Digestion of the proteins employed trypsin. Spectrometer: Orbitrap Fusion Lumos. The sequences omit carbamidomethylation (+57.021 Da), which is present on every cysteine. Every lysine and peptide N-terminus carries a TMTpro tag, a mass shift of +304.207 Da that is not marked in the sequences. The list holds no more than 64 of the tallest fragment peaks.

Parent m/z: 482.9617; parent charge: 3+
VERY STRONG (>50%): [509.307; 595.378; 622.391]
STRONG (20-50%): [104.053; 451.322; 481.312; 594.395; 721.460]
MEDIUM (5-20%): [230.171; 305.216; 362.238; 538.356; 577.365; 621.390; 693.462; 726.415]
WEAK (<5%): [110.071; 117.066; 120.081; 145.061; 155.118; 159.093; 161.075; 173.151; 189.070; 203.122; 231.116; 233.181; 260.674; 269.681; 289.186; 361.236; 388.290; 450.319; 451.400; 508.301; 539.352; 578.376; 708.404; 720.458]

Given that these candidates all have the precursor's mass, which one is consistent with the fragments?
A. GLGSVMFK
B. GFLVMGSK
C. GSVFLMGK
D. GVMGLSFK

B (GFLVMGSK). b and y ions that find a matching peak: 2 for A, 9 for B, 2 for C and 2 for D.

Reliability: confident
Ions assigned: 622.391: b3, 509.307: b2, 595.378: y3, 104.053: imm. M, 721.460: b4, 594.395: a3, 481.312: a2, 451.322: y1, 538.356: y2, 362.238: b1, 726.415: y4, 577.365: y3-H2O, 693.462: a4, 305.216: whole tag, 289.186: y3-H2O++, 189.070: int(MG), 203.122: int(VM-CO), 120.081: imm. F, 260.674: y2-H2O++, 269.681: y2++, 708.404: y4-H2O, 161.075: int(MG-CO), 117.066: int(GS-CO), 231.116: int(VM), 145.061: int(GS)